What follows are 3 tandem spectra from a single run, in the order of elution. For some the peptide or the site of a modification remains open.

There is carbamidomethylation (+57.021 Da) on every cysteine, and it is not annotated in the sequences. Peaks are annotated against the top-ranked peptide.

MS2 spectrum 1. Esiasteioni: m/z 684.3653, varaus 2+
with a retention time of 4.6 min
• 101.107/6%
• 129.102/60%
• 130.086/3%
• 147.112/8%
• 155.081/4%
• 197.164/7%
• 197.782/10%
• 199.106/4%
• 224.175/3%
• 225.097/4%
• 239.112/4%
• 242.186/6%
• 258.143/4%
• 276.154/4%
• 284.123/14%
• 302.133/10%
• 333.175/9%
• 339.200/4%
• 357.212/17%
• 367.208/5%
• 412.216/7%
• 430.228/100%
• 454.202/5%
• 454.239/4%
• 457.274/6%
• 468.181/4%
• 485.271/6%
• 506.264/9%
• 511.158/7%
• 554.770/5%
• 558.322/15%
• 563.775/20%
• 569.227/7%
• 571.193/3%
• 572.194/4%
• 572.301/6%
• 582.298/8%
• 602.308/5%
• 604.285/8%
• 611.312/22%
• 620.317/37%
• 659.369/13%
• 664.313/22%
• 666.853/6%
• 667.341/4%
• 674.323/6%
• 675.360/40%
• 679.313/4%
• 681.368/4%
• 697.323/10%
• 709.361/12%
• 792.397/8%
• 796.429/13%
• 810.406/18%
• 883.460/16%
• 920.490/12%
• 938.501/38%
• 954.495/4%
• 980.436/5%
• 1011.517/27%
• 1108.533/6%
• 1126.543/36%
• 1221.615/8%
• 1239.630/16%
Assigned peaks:
- y1 +K, 147.11
- y2 +E, 276.15
- y3 +G, 333.18
- y4 +P, 430.23
- y5 +K, 558.32
- y6 +T, 659.37
- y7 +H, 796.43
- y8 +S, 883.46
- y9 +A, 954.50
- y10 +G, 1011.52
- y10++, 506.26
- y11 +D, 1126.54
- y11++, 563.78
- y12 +L, 1239.63
- y12++, 620.32
- b2 +KL, 242.19
- b3 +D, 357.21
- b5 +GA, 485.27
- b6 +S, 572.30
- b7 +H, 709.36
- b8 +T, 810.41
- b9 +K, 938.50
- b12 +PGE, 1221.62
- b12++, 611.31
- y1-H2O, 129.10
- y1-NH3, 130.09
- y2-H2O, 258.14
- y4-H2O, 412.22
- y11-H2O, 1108.53
- y11-H2O++, 554.77
- b2-H2O, 224.18
- b3-H2O, 339.20
- b8-H2O, 792.40
- b9-H2O, 920.49
- b12-H2O++, 602.31
- a1, 101.11
- a5, 457.27
- a7, 681.37
- prec-H2O++, 675.36
- internal-PG, 155.08
- internal-SH, 225.10
- internal-HT, 239.11
- internal-PGE, 284.12
- internal-HTK, 367.21
- internal-SHTK, 454.24
Suggested sequence: KLDGASHTKPGEK - near certain

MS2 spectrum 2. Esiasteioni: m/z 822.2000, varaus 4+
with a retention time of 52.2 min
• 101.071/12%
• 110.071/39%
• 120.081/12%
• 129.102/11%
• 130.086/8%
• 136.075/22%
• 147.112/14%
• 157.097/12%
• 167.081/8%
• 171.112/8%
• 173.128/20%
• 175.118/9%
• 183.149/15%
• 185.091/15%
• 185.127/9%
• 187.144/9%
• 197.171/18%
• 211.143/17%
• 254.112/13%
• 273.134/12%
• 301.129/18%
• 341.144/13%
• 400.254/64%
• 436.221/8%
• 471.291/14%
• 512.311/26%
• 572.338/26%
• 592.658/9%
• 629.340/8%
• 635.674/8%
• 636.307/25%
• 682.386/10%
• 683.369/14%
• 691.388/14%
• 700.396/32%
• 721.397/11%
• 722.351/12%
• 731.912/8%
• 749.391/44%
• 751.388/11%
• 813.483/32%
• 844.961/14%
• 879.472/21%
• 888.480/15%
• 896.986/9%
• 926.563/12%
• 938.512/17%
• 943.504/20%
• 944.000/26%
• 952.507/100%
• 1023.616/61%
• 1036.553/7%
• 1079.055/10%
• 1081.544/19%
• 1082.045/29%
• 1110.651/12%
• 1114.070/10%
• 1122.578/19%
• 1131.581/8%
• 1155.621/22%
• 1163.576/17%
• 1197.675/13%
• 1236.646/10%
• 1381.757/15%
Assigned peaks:
- y1 +K, 147.11
- y4 +PGV, 400.25
- y5 +A, 471.29
- y6 +T, 572.34
- y7 +Q, 700.40
- y8 +L, 813.48
- y9 +L, 926.56
- y10 +P, 1023.62
- y10++, 512.31
- y11 +S, 1110.65
- y12 +S, 1197.68
- y14 +PS, 1381.76
- y14++, 691.39
- b2 +LG, 171.11
- b7, 636.31
- b8 +L, 749.39
- b14++, 731.91
- b16++ +PE, 844.96
- b17++ +S, 888.48
- b17+++, 592.66
- b18++ +Q, 952.51
- b22++, 1131.58
- b24++ +PL, 1236.65
- y1-H2O, 129.10
- y1-NH3, 130.09
- y7-H2O, 682.39
- y7-NH3, 683.37
- b17-H2O++, 879.47
- b18-H2O++, 943.50
- b18-NH3++, 944.00
- b21-H2O++, 1079.06
- b22-H2O++, 1122.58
- a8, 721.40
- internal-GV, 157.10
- internal-PS-H2O, 167.08
- internal-LP-CO, 183.15
- internal-PS, 185.09
- internal-LP, 211.14
- imm(Q), 101.07
- imm(H), 110.07
Suggested sequence: LGGEAAHLPHLRPLPESQPSSSPLLQTAPGVK via the M+1 peak - very likely

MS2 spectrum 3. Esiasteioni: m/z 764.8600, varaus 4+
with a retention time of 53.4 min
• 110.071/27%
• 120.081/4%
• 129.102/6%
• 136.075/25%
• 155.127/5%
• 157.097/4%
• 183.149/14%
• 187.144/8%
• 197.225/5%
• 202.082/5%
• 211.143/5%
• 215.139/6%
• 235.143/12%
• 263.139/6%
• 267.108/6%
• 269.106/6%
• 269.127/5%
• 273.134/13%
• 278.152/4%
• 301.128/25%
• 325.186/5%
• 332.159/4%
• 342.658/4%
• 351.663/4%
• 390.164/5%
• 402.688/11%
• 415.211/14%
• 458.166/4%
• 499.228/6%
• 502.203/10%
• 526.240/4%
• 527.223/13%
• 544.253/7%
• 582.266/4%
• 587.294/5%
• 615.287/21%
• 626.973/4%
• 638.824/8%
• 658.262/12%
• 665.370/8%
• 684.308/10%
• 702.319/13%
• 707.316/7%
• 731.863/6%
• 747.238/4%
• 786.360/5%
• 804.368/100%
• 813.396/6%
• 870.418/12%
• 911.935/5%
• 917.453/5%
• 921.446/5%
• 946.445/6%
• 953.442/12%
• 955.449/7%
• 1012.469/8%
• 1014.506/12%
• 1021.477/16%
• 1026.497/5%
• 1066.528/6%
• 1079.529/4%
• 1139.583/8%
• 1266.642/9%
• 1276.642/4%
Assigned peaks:
- y2 +MK, 278.15
- y3 +H, 415.21
- y4 +E, 544.25
- y5 +Y, 707.32
- y6 +P, 804.37
- y6++, 402.69
- y7 +L, 917.45
- y8 +P, 1014.51
- b2 +HY, 301.13
- b4 +SN, 502.20
- b5 +I, 615.29
- b6 +S, 702.32
- b6++, 351.66
- b9 +PVQ, 1026.50
- b10 +I, 1139.58
- b11 +H, 1276.64
- b11++, 638.82
- b12++ +W, 731.86
- b13++ +Y, 813.40
- b14++ +N, 870.42
- y1-H2O, 129.10
- y4-H2O, 526.24
- y4-NH3, 527.22
- y6-H2O, 786.36
- b6-H2O, 684.31
- b6-H2O++, 342.66
- b15-H2O++, 911.94
- b16-H2O++, 955.45
- a2, 273.13
- a5, 587.29
- internal-PL-CO, 183.15
- internal-SN, 202.08
- internal-PL, 211.14
- internal-EH, 267.11
- internal-HM, 269.11
- internal-PVQ, 325.19
- internal-PYE, 390.16
- internal-PYEHM, 658.26
- imm(H), 110.07
- imm(Y), 136.08
Suggested sequence: HYSNISPVQIHWYNTSN(+0.98)PLPYEHMK - toss-up / HYSNISPVQIHWYNTSNPLPYEHMK via the M+1 peak - long shot / HYSNISPVQIHWYN(+0.98)TSNPLPYEHMK - long shot

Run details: This sample is of Homo sapiens origin. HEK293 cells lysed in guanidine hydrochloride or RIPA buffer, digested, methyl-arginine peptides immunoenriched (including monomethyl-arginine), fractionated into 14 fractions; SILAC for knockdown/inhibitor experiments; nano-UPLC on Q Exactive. Conditions of this sample: strain: HEK293; material: cells; extract: total proteome; method: SILAC labelling; fraction: 14. Proteolysis was carried out with trypsin. Fragmentation | HCD.